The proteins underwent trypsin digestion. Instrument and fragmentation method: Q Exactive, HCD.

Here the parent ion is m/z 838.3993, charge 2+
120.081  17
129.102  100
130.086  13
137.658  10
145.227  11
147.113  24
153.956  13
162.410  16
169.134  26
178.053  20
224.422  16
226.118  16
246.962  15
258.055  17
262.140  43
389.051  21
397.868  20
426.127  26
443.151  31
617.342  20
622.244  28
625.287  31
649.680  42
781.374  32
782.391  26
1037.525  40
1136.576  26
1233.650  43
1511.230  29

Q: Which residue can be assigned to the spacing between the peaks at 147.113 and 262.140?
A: The peaks are 115.027 apart, matching aspartate (D) with residue mass 115.027.

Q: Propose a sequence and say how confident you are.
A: {"(ac)-GDNNPVKQGVESFDK": "99%"}

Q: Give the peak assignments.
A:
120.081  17 [imm. F]
129.102  100 [y1-H2O]
130.086  13 [y1-NH3]
137.658  10 [?]
145.227  11 [?]
147.113  24 [y1]
153.956  13 [?]
162.410  16 [?]
169.134  26 [?]
178.053  20 [?]
224.422  16 [?]
226.118  16 [?]
246.962  15 [?]
258.055  17 [?]
262.140  43 [y2]
389.051  21 [?]
397.868  20 [?]
426.127  26 [b4-NH3]
443.151  31 [b4]
617.342  20 [?]
622.244  28 [b6-NH3]
625.287  31 [y5]
649.680  42 [?]
781.374  32 [y7]
782.391  26 [?]
1037.525  40 [y9]
1136.576  26 [?]
1233.650  43 [y11]
1511.230  29 [?]